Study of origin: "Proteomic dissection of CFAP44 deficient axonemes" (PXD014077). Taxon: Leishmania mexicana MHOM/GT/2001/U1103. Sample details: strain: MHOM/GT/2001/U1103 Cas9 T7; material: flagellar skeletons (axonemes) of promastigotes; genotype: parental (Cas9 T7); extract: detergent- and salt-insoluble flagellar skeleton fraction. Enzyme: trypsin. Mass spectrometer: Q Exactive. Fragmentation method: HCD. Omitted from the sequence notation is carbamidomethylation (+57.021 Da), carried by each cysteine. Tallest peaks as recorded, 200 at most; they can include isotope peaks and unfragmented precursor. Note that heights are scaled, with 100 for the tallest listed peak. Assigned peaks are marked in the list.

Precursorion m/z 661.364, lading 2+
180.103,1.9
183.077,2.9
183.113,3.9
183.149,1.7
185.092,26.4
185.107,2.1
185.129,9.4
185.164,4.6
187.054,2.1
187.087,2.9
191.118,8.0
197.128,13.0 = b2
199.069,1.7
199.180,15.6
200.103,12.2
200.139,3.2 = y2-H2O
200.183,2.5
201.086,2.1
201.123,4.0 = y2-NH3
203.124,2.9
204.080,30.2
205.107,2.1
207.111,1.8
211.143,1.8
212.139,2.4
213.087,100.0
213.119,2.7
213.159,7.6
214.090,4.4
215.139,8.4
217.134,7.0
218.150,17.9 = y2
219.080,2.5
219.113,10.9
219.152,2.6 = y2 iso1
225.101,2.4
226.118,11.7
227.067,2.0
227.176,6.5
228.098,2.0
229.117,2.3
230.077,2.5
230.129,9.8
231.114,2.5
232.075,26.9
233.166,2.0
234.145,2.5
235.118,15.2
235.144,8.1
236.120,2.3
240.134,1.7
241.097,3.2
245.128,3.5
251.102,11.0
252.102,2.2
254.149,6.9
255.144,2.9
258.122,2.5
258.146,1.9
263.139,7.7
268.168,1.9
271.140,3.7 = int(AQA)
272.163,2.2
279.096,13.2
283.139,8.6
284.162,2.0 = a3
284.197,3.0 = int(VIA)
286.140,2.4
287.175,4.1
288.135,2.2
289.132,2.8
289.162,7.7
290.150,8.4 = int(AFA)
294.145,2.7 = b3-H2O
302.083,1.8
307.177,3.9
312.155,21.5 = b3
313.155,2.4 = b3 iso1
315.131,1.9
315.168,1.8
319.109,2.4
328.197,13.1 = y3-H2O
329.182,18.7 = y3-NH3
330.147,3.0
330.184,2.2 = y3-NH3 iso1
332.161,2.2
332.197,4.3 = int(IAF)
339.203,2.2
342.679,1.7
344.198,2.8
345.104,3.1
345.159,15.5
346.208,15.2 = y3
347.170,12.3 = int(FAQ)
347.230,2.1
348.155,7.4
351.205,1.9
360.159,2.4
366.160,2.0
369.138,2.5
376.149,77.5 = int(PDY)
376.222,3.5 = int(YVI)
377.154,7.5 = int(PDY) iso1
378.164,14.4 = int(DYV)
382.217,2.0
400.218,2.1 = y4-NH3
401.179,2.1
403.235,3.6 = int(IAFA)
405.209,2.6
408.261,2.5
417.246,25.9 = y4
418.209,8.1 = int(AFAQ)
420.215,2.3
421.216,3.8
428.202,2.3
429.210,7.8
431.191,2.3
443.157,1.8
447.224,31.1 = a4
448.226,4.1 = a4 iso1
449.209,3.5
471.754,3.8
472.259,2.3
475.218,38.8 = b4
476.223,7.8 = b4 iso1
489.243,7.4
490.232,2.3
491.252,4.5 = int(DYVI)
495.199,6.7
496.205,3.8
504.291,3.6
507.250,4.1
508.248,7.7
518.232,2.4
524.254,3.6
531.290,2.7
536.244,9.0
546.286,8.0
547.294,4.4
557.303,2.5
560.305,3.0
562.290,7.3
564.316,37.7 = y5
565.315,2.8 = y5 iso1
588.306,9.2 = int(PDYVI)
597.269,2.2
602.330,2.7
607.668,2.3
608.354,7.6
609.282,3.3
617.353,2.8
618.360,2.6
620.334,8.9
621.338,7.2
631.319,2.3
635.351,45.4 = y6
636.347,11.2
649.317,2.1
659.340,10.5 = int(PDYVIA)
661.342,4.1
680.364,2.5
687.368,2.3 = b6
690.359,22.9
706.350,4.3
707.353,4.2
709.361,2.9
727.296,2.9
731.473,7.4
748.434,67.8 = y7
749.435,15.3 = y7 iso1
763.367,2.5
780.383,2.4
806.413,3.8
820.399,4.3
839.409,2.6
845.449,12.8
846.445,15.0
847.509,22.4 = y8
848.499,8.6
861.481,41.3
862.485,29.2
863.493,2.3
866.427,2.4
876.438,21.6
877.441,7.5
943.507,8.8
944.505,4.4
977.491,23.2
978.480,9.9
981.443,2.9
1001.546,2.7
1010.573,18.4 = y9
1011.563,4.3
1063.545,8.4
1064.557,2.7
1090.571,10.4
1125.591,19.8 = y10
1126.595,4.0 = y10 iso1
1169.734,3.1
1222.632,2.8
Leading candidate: VPDYVIAFAQAK
Posterior probability: 0.99
Alternatives: none close
Mods: none; Bond coverage: 9 of 11; Protein match: Adenylosuccinate synthetase (LMXM_13_1190, E9APE3); Residues: 366-377; Organism: Leishmania mexicana; Observed mass: 1320.713 Da